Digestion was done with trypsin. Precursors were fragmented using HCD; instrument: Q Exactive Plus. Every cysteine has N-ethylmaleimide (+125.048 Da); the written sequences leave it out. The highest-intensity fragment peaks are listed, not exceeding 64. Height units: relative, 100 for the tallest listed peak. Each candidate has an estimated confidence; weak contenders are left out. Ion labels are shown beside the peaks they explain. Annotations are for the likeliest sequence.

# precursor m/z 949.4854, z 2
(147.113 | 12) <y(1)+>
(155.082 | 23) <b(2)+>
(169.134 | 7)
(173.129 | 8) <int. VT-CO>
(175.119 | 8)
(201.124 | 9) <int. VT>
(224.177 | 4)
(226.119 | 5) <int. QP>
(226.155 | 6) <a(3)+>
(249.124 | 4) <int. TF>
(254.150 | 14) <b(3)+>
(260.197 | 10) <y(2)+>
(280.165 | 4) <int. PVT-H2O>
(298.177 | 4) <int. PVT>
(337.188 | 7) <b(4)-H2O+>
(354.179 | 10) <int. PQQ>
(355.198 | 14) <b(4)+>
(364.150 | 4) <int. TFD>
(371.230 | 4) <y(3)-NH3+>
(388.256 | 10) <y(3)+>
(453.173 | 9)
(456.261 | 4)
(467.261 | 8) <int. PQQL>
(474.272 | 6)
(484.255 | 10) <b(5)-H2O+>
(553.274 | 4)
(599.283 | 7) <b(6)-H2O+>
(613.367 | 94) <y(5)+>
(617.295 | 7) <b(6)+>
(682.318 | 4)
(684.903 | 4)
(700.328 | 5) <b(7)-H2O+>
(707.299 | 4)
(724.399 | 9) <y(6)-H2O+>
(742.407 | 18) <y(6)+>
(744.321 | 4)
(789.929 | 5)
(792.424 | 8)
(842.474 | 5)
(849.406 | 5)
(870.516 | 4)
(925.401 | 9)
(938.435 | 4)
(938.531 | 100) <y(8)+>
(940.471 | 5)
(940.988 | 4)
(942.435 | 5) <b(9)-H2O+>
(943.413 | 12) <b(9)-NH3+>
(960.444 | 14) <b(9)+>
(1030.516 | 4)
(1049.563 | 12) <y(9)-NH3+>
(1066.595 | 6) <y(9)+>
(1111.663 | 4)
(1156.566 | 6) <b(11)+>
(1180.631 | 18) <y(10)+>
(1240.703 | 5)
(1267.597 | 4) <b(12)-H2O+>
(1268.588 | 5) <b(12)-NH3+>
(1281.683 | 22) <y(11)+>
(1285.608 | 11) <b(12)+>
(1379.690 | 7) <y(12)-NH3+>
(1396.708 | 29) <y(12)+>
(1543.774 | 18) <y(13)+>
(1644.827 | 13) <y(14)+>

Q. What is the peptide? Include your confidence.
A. GPVTFDTNQPVEPQQLK
Match confidence: 0.99

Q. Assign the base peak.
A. The ion at m/z 938.531 is y(8)+, corresponding to the last 8 residues (PVEPQQLK), charge 1+.

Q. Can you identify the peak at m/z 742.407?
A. You are looking at y(6)+ at m/z 742.407, which corresponds to the last 6 residues (EPQQLK), charge 1+.

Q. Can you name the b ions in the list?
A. b2, b3, b4, b6, b9, b11 and b12.

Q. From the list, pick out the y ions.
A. y1, y2, y3, y5, y6, y8, y9, y10, y11, y12, y13 and y14.